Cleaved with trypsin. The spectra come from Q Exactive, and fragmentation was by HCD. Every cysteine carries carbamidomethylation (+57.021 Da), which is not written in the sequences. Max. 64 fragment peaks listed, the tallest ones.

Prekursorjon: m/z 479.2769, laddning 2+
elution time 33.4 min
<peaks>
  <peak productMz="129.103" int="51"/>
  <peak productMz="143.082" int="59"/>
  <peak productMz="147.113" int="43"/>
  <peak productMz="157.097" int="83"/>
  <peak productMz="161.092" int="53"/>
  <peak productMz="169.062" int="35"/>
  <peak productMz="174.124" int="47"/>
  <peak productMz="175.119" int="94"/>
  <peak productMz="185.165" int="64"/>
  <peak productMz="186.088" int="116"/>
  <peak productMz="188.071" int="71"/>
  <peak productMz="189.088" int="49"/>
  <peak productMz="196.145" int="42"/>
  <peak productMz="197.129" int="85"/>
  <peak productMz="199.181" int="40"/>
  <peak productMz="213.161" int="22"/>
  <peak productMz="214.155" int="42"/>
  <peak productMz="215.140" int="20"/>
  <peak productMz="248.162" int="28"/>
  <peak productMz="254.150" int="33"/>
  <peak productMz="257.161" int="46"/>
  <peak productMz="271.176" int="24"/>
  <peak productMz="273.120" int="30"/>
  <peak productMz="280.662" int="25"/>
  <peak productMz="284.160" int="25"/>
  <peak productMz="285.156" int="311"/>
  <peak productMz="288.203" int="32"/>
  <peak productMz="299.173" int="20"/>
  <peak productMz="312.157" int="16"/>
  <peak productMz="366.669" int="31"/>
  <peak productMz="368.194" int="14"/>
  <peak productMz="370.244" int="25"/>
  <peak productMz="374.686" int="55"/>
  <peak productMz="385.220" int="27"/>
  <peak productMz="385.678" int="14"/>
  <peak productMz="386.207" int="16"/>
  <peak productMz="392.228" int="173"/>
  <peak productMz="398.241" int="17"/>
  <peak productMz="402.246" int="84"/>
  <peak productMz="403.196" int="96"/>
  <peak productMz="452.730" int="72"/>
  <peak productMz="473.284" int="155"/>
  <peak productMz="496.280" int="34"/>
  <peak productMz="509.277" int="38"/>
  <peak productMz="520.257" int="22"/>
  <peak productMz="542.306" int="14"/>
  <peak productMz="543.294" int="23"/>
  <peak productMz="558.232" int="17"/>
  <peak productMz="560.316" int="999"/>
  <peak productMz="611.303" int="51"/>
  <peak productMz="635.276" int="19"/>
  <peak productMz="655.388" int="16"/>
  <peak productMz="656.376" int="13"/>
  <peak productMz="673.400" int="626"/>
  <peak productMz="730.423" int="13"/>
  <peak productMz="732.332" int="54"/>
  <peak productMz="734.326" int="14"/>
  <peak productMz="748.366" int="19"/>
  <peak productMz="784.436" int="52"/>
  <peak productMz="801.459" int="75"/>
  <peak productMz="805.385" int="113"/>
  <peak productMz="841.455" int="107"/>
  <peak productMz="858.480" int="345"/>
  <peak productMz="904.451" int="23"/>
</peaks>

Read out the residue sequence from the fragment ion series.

Neutral precursor mass: 956.539 Da, from m/z 479.2769 at charge 2+.

y ladder, read from the C-terminal end, beginning with water plus a proton (19.018):
y1 175.119: +156.101 = R
y2 288.203: +113.084 = L/I
y3 402.246: +114.043 = N
y4 473.284: +71.038 = A
y5 560.316: +87.032 = S
y6 673.400: +113.084 = L/I
y7 801.459: +128.059 = Q
y8 858.480: +57.021 = G
Last y -> MH+ (whole peptide): 99.07 = V

For the b series, read from the N-terminus and start from a proton (1.007):
b? 157.097: +156.090 = a gap (could be R, or G + V, in either order)
b? 285.156: +128.059 = Q
b? 398.241: +113.085 = L/I

Calculated mass 956.540 Da; matched peptide VGQISANIR. The masses do not tell L from I, so that choice is not read from the ladders.

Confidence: confident
Peak labels: y1+ = 175.119; y2+ = 288.203; y3+ = 402.246; y4+ = 473.284; y5+ = 560.316; y5++ = 280.662; y6+ = 673.400; y7+ = 801.459; y8+ = 858.480; b2+ = 157.097; b3+ = 285.156; b4+ = 398.241; y2-NH3+ = 271.176; y3-NH3+ = 385.220; y5-H2O+ = 542.306; y5-NH3+ = 543.294; y6-H2O+ = 655.388; y6-NH3+ = 656.376; y7-NH3+ = 784.436; y7-H2O++ = 392.228; y8-NH3+ = 841.455; a2+ = 129.103; a3+ = 257.161; a4+ = 370.244; int GQ = 186.088; int SAN = 273.120; int GQI = 299.173; int GQIS = 386.207